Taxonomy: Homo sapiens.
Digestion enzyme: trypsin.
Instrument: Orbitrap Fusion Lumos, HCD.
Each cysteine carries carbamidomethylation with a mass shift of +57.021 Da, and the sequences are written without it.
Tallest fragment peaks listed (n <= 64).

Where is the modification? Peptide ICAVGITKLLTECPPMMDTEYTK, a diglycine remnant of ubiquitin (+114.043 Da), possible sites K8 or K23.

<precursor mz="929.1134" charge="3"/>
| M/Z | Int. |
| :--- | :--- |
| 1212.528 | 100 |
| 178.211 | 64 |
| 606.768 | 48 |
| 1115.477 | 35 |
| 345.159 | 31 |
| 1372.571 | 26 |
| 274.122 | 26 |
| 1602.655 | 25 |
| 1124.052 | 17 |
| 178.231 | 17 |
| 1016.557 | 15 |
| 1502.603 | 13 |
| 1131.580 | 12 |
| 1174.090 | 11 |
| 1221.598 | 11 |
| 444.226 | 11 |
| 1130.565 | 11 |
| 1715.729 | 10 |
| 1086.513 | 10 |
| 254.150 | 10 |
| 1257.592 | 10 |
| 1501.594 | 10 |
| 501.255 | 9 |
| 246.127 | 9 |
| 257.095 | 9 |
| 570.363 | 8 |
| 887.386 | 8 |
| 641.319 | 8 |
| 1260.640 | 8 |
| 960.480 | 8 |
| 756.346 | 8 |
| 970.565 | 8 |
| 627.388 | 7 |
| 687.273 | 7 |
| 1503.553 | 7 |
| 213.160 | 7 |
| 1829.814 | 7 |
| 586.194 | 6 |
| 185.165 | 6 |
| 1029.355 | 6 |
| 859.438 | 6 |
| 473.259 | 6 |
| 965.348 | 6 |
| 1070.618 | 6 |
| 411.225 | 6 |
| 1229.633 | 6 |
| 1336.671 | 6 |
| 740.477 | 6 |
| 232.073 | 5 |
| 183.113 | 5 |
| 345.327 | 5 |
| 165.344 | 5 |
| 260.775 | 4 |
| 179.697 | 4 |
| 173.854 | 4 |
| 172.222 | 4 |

The site is K8: ICAVGITK[GG]LLTECPPMMDTEYTK. y10++ at 606.768, y9 at 1115.477 and y10 at 1212.528 can be explained by K8 but not by K23.

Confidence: 99%
Fragment annotation:
- y10, 1212.528
- y10++, 606.768
- y9, 1115.477
- b3, 345.159
- y11, 1372.571
- b2, 274.122
- y13, 1602.655
- y12 iso1, 1502.603
- b4, 444.226
- y14, 1715.729
- y17++, 1086.513
- y12, 1501.594
- b5, 501.255
- a2, 246.127
- int(ITK[GG]L), 570.363
- y7, 887.386
- y5, 641.319
- y6, 756.346
- a5, 473.259
- b9, 1070.618
- y3, 411.225